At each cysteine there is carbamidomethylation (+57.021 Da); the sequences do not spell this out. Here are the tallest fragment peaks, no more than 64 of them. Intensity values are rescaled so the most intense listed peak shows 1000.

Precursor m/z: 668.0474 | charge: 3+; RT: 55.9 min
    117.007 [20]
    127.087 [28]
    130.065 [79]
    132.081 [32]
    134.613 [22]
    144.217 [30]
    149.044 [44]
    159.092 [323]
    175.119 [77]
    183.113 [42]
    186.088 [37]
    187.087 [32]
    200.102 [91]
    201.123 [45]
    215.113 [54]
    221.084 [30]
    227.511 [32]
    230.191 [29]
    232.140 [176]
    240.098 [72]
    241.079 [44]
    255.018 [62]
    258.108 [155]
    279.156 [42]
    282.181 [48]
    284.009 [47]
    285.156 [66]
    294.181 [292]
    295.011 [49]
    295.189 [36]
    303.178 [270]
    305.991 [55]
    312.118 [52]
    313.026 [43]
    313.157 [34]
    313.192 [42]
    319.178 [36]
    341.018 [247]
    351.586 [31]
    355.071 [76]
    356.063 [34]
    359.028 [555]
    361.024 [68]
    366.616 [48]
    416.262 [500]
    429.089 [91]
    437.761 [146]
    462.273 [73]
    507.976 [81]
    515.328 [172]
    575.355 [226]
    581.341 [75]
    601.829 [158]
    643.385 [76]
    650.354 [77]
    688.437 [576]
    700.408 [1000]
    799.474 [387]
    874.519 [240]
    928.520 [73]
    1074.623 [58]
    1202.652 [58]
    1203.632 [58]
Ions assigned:
175.119	y1+ +R
232.140	y2+ +G
303.178	y3+ +A
416.262	y4+ +L
515.328	y5+ +V
643.385	y6+ +Q
700.408	y7+ +G
799.474	y8+ +V
928.520	y9+ +E
294.181	b3+ +PPV
462.273	b5+ +PA
575.355	b6+ +L
688.437	b7+ +L
874.519	b8+ +W
1202.652	b11+ +AQE
215.113	y2-NH3+
186.088	int GQ
200.102	int AQ
240.098	int QE-H2O
258.108	int QE
282.181	int PAL
285.156	int VGQ
581.341	int PALLW
159.092	Imm-W
Proposed peptide: PPVPALLWAQEVGQVLAGR at M+1
Confidence: highly likely, 90%
Calculated mass: 2000.1207 Da
Bonds covered: 14 of 18
Source protein: Seipin (BSCL2, Q96G97)
Protein positions: 5-23
Organism: Homo sapiens
Measured neutral mass: 2001.120 Da (M+1 peak)
Residues the ladder does not order: P1-V3, P4-A5, A9-Q10

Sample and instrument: Source species: Homo sapiens. Fragmentation mode: HCD.